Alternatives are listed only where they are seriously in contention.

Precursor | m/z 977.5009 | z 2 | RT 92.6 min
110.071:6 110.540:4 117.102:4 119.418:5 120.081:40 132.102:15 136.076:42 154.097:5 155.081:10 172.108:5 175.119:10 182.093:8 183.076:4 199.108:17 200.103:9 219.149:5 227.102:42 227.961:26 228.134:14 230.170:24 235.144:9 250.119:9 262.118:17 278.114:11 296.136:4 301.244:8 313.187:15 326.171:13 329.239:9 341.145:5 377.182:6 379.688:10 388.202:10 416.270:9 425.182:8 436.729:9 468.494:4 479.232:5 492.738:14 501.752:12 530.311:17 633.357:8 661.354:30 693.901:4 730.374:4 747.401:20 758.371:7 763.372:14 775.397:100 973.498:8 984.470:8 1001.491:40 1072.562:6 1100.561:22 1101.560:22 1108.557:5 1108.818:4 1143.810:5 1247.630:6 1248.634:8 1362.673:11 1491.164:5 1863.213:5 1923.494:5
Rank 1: [TMT6plex]-VSNMNPEVFNYVQAL, probability 99%
Precursor mass error: +0.2 ppm
Cleavages seen: 9 of 14
Order not shown by the fragments: P6-E7, N10-A14
Peaks accounted for:
ion	m/z
b5	775.397
imm. Y	136.076
int(PE)	227.102
imm. F	120.081
b7	1001.491
b4	661.354
intact tag	230.170
b8 13C	1101.560
b8	1100.561
a5	747.401
b3	530.311
int(PE-CO)	199.108
int(FN)	262.118
y1	132.102
y3-H2O	313.187
int(VQ)	228.134
int(PEV)	326.171
int(NY)	278.114
int(NY-CO)	250.119
int(QA)	200.103
b1	329.239
b2	416.270
b9 13C	1248.634
a4	633.357
a1	301.244
int(FNY)	425.182
a7	973.498
b7-NH3	984.470
b5-NH3	758.371
b9	1247.630
int(NYV)	377.182
a8	1072.562
int(QA-CO)	172.108
int(NPE)	341.145

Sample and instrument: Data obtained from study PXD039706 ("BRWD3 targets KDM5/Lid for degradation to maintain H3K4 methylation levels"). The biological source of the sample is Drosophila melanogaster. Sample conditions: material: embryos; time: 18-24 h after egg laying; extract: anti-HA immunoprecipitation; mixed conditions: BRWD3-HA IP and Oregon-R control IP, 3 replicates each. enzyme=trypsin. Mass spectrometer Orbitrap Fusion, fragmentation HCD.